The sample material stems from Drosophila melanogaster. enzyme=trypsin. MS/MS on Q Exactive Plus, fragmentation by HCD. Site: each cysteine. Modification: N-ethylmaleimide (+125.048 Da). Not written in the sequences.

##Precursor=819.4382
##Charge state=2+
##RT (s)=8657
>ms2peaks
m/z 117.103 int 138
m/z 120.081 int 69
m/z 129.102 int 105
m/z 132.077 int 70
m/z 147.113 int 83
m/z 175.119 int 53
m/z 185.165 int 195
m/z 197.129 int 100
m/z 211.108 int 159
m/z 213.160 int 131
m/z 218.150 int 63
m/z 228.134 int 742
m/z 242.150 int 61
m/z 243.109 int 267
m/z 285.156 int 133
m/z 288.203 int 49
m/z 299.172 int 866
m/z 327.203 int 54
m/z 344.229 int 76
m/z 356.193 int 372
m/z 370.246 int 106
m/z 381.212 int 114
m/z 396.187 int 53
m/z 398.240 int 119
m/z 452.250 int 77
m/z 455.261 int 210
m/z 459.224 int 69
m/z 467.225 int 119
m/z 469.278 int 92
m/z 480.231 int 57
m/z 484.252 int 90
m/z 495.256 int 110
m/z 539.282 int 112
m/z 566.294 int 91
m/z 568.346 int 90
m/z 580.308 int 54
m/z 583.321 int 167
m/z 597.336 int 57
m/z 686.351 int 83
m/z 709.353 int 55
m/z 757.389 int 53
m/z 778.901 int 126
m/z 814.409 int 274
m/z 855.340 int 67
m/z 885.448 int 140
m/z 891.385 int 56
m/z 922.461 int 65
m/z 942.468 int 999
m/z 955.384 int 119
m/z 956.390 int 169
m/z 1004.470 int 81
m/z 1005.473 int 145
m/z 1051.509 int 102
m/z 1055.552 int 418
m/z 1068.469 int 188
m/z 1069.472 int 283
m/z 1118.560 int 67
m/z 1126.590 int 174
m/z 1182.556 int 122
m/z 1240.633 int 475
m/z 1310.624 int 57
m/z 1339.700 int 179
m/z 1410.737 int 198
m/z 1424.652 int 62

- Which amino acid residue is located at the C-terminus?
  It is lysine (K).

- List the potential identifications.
  VQAVNAIGAGAFSAYAK
Confidence: very high, 99%

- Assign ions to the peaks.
  m/z 120.081: F immonium
m/z 129.102: y1-H2O
m/z 147.113: y1
m/z 211.108: b2-NH3
m/z 218.150: y2
m/z 228.134: b2
m/z 242.150: int AIG
m/z 285.156: int AVN
m/z 299.172: b3
m/z 356.193: int AVNA
m/z 370.246: a4
m/z 381.212: y3
m/z 398.240: b4
m/z 452.250: y4
m/z 495.256: b5-NH3
m/z 539.282: y5
m/z 566.294: b6-NH3
m/z 583.321: b6
m/z 686.351: y6
m/z 757.389: y7
m/z 814.409: y8
m/z 885.448: y9
m/z 942.468: y10
m/z 1055.552: y11
m/z 1126.590: y12
m/z 1240.633: y13
m/z 1339.700: y14
m/z 1410.737: y15

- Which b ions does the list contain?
  b2, b3, b4 and b6.

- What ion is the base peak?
  The peak at m/z 942.468 is y10: the last 10 residues (GAGAFSAYAK), charge 1+.

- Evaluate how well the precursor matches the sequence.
  The theoretical value, m/z 819.4359, yields a relative error of +2.8 ppm.